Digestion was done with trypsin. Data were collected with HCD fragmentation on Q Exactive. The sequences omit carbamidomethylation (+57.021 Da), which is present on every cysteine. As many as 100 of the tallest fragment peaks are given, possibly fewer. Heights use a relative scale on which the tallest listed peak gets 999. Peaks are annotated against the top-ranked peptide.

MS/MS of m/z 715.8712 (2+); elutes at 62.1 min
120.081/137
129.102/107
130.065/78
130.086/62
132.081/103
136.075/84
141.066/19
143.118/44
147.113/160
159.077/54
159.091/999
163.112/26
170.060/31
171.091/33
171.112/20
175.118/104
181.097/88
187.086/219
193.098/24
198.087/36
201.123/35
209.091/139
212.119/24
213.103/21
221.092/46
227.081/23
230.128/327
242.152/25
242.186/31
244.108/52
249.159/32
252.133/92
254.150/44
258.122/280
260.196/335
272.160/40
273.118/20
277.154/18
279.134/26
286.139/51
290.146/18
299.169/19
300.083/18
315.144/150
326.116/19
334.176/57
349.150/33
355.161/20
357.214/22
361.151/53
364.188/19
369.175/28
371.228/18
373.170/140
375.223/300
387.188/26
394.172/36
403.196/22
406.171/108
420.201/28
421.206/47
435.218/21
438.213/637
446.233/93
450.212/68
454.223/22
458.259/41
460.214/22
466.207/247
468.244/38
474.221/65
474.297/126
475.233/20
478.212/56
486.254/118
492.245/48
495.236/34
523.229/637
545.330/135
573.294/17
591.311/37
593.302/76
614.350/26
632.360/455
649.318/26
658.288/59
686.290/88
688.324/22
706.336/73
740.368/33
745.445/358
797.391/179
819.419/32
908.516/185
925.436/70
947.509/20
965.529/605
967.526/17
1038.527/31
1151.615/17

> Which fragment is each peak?
y1 +K = 147.113, y2 +L = 260.196, y3 +D = 375.223, y5 +AV = 545.330, y6 +S = 632.360, y7 +I = 745.445, y8 +Y = 908.516, y9 +G = 965.529, y10 +W = 1151.615, b2 +(-17.03)-QP = 209.091, b4 +AW = 466.207, b5 +G = 523.229, b6 +Y = 686.290, y1-H2O = 129.102, y1-NH3 = 130.086, y2-H2O = 242.186, y3-H2O = 357.214, y6-H2O = 614.350, y9-H2O = 947.509, a2 = 181.097, a3 = 252.133, a4 = 438.213, a5 = 495.236, internal-SA-H2O = 141.066, internal-AV-CO = 143.118, internal-SA = 159.077, internal-AV = 171.112, internal-GY-CO = 193.098, internal-IS = 201.123, internal-GY = 221.092, internal-AW-CO = 230.128, internal-WG = 244.108, internal-YI-CO = 249.159, internal-ISA-H2O = 254.150, internal-AW = 258.122, internal-ISA = 272.160, internal-YI = 277.154, internal-AVD = 286.139, internal-AWG = 315.144, internal-GYI = 334.176, internal-YIS = 364.188, internal-ISAV = 371.228, internal-SAVD = 373.170, internal-GYIS = 421.206, imm. Y = 136.075, imm. W = 159.091

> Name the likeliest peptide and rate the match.
(-17.03)-QPAWGYISAVDLK
Estimated confidence: almost certain, 99%
Lower-ranked matches: none

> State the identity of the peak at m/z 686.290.
m/z 686.290 is due to b6, that is, the first 6 residues (QPAWGY), charge 1+.